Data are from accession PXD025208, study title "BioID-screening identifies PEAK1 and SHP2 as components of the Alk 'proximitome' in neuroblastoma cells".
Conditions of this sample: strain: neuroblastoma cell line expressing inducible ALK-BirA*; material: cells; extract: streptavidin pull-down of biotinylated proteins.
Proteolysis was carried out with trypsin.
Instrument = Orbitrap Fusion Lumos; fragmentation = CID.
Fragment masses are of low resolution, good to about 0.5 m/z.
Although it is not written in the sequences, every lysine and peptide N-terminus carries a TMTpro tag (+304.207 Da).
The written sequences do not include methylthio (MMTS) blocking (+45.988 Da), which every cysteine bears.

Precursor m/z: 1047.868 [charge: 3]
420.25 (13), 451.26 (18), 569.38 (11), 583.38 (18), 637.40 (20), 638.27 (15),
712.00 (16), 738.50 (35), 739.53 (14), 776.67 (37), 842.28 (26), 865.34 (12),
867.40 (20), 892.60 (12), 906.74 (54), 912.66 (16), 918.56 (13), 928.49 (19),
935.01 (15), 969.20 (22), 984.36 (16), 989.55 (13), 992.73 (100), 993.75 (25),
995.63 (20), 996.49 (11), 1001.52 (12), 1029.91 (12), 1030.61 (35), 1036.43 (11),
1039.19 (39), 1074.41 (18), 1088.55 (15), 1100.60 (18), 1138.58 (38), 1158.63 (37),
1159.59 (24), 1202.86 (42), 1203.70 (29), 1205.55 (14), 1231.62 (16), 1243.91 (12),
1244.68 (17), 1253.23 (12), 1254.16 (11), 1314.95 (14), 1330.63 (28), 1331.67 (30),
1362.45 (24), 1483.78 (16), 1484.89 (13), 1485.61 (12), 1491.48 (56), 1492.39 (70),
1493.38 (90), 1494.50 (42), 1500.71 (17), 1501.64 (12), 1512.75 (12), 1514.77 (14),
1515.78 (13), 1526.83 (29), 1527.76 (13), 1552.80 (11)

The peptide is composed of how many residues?
A total of 18 residues.

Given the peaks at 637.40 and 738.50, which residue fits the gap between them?
A residue mass of 101.05, that of threonine (T), matches the observed gap of 101.10.

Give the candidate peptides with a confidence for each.
DALQKEEEMEGDYQETWK
Estimated probability: 0.99
Alternatives: none

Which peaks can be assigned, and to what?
{"420.25": "b1", "451.26": "y1", "637.40": "y2", "712.00": "b7^2", "738.50": "y3", "739.53": "y3 isotope", "776.67": "b8^2", "842.28": "b9^2", "867.40": "y4", "906.74": "b10^2", "935.01": "b11^2", "989.55": "y13^2", "992.73": "b12^2", "995.63": "y5", "996.49": "y5 isotope", "1158.63": "y6", "1159.59": "y6 isotope", "1202.86": "b15^2", "1205.55": "y14^2", "1253.23": "b16^2", "1330.63": "y8"}

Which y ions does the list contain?
y1, y2, y3, y4, y5, y6, y8, y13 and y14.